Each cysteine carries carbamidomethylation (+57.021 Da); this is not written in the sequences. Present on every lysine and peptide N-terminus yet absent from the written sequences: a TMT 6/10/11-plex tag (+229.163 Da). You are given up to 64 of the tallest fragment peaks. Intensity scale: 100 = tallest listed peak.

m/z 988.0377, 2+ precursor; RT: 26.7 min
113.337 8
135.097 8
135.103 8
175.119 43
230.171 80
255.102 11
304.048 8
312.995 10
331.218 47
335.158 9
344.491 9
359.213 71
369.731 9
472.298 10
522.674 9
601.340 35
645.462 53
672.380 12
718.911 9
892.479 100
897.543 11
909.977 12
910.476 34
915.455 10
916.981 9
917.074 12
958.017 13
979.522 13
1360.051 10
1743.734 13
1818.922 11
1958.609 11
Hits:
1) ELEAENYHDIKR [99%]
Mods: only the fixed ones | Monoisotopic mass: 1974.0576 Da | Mass error: +1.6 ppm | Intensity explained: 54% | Bond coverage: 8 of 11 | From protein: Spectrin beta chain, non-erythrocytic 1 (Sptbn1, Q62261) | Residues: 487-498 | Organism: Mus musculus
What each peak is:
| m/z | ion |
|---|---|
| 175.119 | y1 |
| 645.462 | y3 |
| 897.543 | y5 |
| 359.213 | b1 |
| 472.298 | b2 |
| 601.340 | b3 |
| 672.380 | b4 |
| 915.455 | b6 |
| 331.218 | a1 |
| 979.522 | parent-17(2+) |
| 230.171 | whole tag |

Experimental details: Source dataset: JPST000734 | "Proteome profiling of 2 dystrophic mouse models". The sample was sourced from Mus musculus. Sample details: strain: C57BL/6 background; material: tibialis anterior muscle; health: mixed: healthy and Duchenne muscular dystrophy models; time: 16 weeks of age; multiplexed genotypes: wild type, mdx, mdx52 (3 mice each); fraction: IEF fraction 72. Digestion: trypsin. The measurements used Q Exactive as the mass spectrometer and HCD for fragmentation.